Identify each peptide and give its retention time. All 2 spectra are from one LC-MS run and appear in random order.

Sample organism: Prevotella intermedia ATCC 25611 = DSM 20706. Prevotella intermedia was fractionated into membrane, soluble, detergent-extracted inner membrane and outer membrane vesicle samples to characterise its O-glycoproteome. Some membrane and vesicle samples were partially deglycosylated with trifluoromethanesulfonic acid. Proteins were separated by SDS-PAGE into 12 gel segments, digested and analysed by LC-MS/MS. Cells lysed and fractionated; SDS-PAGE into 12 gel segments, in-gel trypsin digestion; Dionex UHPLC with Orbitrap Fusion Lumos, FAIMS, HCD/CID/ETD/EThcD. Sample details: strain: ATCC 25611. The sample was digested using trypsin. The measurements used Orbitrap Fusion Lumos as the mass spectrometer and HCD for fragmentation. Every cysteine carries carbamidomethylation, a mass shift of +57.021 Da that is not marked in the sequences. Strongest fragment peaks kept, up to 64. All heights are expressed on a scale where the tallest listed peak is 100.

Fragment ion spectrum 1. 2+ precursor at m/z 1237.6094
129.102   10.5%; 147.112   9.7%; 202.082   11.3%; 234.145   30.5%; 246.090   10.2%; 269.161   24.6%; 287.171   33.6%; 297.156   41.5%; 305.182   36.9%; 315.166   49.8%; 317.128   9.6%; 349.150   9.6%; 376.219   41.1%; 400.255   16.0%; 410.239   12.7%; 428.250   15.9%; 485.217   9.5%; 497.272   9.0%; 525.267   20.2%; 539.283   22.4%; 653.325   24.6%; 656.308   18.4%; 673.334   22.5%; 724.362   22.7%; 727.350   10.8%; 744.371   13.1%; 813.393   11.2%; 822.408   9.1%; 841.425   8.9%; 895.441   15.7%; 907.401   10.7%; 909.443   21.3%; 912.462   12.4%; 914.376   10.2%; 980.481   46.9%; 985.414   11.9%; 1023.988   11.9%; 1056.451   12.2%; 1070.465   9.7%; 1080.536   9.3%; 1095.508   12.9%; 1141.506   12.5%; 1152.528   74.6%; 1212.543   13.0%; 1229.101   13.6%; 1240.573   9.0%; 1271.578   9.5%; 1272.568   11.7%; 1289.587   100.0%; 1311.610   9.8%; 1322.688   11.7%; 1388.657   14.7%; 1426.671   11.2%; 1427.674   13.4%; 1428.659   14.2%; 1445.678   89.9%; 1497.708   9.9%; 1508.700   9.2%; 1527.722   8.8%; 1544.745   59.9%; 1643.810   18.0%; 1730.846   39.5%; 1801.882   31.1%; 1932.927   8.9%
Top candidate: GGSIINMASVVGVHGN[Deamidated]AGQANYAASK - 99%
Peak assignments:
mz,ion
129.102,y1-H2O
147.112,y1
202.082,b3
234.145,y2
246.090,internal NM
287.171,y3-H2O
297.156,b4-H2O
305.182,y3
315.166,b4
317.128,internal NMA
349.150,internal ANY
376.219,y4
400.255,a5
410.239,b5-H2O
428.250,b5
525.267,b6-NH3
539.283,y5
653.325,y6
656.308,b7-NH3
673.334,b7
724.362,y7
727.350,b8-NH3
744.371,b8
813.393,b9-H2O
822.408,y17^2+
909.443,y9
912.462,b10-H2O
980.481,y10
1023.988,y21^2+
1080.536,y22^2+
1095.508,y11
1152.528,y12
1229.101,parent-NH3^2+
1271.578,y13-H2O
1272.568,y13-NH3
1289.587,y13
1322.688,b14
1388.657,y14
1427.674,y15-H2O
1428.659,y15-NH3
1445.678,y15
1527.722,y16-NH3
1544.745,y16
1643.810,y17
1730.846,y18
1801.882,y19
1932.927,y20
Eluted at 39.2 min

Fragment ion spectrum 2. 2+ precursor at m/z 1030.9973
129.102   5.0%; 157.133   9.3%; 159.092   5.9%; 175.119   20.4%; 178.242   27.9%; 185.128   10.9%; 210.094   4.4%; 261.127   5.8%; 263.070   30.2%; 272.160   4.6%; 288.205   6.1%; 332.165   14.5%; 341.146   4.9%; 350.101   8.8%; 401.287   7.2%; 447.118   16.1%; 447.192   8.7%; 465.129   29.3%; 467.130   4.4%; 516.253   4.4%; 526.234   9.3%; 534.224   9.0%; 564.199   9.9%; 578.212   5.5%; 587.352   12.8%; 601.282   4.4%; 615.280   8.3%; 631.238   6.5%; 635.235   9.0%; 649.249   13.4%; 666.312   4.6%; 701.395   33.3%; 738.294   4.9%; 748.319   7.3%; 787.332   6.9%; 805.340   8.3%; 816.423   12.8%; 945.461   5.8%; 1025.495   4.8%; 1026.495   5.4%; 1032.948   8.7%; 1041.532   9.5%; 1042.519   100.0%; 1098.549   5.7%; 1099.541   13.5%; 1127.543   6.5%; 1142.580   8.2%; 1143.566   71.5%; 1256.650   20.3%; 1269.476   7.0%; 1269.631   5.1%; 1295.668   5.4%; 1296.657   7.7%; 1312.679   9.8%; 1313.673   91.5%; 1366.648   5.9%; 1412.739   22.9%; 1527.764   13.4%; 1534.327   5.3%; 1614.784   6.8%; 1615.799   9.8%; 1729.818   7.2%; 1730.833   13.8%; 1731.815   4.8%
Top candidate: AIM[Oxidation]DSDVGITPEN[Deamidated]NGELIR - 85%; AIM[Oxidation]DSDVGITPENN[Deamidated]GELIR - 15%
Too few site-determining ions to place the modification firmly.
Peak assignments (best match):
mz,ion
157.133,a2
175.119,y1
185.128,b2
261.127,internal IM[Oxidation]
263.070,internal M[Oxidation]D
272.160,internal GIT
288.205,y2
332.165,b3
350.101,internal M[Oxidation]DS
401.287,y3
447.192,b4
465.129,internal M[Oxidation]DSD
534.224,b5
587.352,y5
631.238,b6-H2O
649.249,b6
701.395,y6
748.319,b7
787.332,b8-H2O
805.340,b8
816.423,y7
945.461,y8
1025.495,y9-NH3
1026.495,y9-NH3 13C
1042.519,y9
1143.566,y10
1256.650,y11
1295.668,y12-H2O
1313.673,y12
1412.739,y13
1527.764,y14
1614.784,y15
1615.799,y15 13C
1729.818,y16
1730.833,y16 13C
Eluted at 39.9 min